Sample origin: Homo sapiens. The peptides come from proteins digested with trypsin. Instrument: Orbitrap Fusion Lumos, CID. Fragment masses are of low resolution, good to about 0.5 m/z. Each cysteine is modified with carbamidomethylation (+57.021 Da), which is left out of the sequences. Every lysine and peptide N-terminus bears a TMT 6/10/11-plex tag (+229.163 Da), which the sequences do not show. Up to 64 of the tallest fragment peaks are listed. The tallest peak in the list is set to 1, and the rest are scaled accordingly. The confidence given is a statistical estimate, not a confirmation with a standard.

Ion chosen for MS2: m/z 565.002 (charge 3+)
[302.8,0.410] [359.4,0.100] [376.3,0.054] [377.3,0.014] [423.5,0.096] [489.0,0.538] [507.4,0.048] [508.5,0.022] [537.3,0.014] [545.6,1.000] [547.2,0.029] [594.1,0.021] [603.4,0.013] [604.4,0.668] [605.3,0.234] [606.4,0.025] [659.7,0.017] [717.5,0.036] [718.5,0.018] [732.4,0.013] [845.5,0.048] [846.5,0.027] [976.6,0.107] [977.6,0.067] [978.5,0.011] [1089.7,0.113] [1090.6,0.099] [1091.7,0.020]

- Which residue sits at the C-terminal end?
  Lysine, K.

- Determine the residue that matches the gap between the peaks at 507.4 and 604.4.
  A difference of 97.0 is observed; it matches proline (P), residue mass 97.1.

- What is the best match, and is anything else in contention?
  QFINLMLPMK
Estimated confidence: 0.99

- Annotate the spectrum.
  y3++ = 302.8; y4++ = 359.4; y1+ = 376.3; y1+ isotope = 377.3; b5++ = 423.5; b6++ = 489.0; y2+ = 507.4; y2+ isotope = 508.5; b7++ = 545.6; b8++ = 594.1; y3+ = 604.4; y3+ isotope = 605.3; y4+ = 717.5; y4+ isotope = 718.5; b4+ = 732.4; b5+ = 845.5; b5+ isotope = 846.5; b6+ = 976.6; b6+ isotope = 977.6; b7+ = 1089.7; b7+ isotope = 1090.6

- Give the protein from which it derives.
  DNA-dependent protein kinase catalytic subunit (PRKDC, P78527), residues 3966 to 3975.

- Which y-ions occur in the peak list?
  y1, y2, y3 and y4.